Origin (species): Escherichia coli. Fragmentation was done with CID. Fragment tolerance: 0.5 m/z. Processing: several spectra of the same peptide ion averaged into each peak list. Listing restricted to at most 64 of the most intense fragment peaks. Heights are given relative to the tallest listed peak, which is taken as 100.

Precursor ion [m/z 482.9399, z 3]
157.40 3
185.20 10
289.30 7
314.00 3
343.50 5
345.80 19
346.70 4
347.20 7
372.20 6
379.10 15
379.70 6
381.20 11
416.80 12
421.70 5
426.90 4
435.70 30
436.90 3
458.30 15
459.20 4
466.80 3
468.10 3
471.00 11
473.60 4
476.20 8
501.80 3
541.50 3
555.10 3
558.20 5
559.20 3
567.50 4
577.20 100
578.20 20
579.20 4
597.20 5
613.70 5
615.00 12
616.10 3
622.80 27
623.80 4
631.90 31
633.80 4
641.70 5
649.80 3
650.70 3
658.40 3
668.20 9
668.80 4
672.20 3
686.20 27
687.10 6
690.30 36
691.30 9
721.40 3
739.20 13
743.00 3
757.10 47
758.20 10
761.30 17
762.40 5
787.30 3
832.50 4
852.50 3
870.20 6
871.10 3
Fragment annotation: {"b2+": 185.20, "b3+": 314.00, "y6++": 345.80, "y3+": 347.20, "b8++": 379.10, "y7++": 381.20, "y8++": 416.80, "b9++": 435.70, "y4+": 476.20, "y5+": 577.20, "y5+ M+1": 578.20, "b6-H2O+": 597.20, "b6+": 615.00, "b6+ M+1": 616.10, "y12-H2O++": 622.80, "y12++": 631.90, "b7-H2O+": 668.20, "b7+": 686.20, "b7+ M+1": 687.10, "y6+": 690.30, "y6+ M+1": 691.30, "b8-H2O+": 739.20, "b8+": 757.10, "b8+ M+1": 758.20, "y7+": 761.30, "y7+ M+1": 762.40, "y8+": 832.50}
Proposed sequence: ALESTLAAITESLK (near certain, 99%)
Mods: none
Elemental formula: C63H111N15O23
Monoisotopic mass: 1445.7977 Da
Bonds covered: 8 of 13
Species: Escherichia coli
Order taken from the database: A1-L2, S4-L6, S12-K14